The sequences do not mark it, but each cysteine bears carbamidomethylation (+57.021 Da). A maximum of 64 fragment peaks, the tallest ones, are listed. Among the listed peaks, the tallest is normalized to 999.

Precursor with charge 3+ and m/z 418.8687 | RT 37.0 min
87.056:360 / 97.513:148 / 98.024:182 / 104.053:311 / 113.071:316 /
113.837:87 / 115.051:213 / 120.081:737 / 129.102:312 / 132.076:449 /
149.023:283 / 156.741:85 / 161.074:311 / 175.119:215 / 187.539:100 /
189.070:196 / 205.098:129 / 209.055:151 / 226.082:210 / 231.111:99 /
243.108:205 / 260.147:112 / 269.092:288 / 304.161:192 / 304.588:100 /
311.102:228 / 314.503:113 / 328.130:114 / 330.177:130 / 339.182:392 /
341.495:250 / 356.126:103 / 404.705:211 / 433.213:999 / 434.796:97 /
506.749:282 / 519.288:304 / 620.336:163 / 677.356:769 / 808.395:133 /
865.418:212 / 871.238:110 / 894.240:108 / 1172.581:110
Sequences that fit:
#1 NQFGMGTSKER (0.99)
Mods: none | Elemental formula: C51H83N17O18S | Share of listed intensity explained: 62% | Backbone bonds with an ion: 8 of 10 | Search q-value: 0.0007
Fragment assignments: y1 (175.12) | y2 (304.16) | y4 (519.29) | y4++ (260.15) | y5 (620.34) | y6 (677.36) | y6++ (339.18) | y7 (808.40) | y7++ (404.71) | y8 (865.42) | y8++ (433.21) | y9++ (506.75) | b2 (243.11) | y6-H2O++ (330.18) | b2-NH3 (226.08) | a1 (87.06) | internal-GM-CO (161.07) | internal-GM (189.07) | internal-FG (205.10) | imm. M (104.05) | imm. F (120.08)

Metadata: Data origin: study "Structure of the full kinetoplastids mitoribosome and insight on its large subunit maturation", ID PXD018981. The study's record names Leishmania tarentolae and Trypanosoma cruzi cruzi. The digesting enzyme was trypsin. Recorded on Q Exactive.